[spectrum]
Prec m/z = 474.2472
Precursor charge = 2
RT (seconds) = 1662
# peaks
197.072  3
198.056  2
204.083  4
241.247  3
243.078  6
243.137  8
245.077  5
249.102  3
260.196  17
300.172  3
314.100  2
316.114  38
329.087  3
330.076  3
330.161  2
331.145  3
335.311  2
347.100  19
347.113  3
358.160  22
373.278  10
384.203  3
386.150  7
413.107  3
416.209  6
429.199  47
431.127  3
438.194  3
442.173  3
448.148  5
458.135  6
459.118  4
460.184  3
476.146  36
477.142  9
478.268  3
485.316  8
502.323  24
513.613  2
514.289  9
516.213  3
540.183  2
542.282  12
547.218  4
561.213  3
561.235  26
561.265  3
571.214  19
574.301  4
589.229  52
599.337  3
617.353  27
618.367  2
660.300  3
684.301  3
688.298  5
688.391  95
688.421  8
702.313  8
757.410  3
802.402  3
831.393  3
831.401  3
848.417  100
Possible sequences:
1. VC[+57.0215]ADELIK, probability 50%
2. VC[+57.0215]ADELLK, probability 50%
The sequence fits with Ile and with Leu.
Fragment annotation for the first candidate:
mz,ion
260.196,y2
373.278,y3
502.323,y4
617.353,y5
688.391,y6
848.417,y7
331.145,b3
688.298,b6
599.337,y5-H2O
300.172,y5-H2O²⁺
831.393,y7-NH3
660.300,a6
316.114,internal ADE
347.100,internal C[+57.0215]AD
358.160,internal DEL
429.199,internal ADEL
476.146,internal C[+57.0215]ADE

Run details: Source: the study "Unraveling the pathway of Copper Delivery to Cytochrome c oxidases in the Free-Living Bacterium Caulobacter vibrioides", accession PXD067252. Species: Caulobacter vibrioides NA1000. Experimental condition: strain: NA1000; material: whole cells. The digest was prepared with trypsin. Recorded on timsTOF Pro.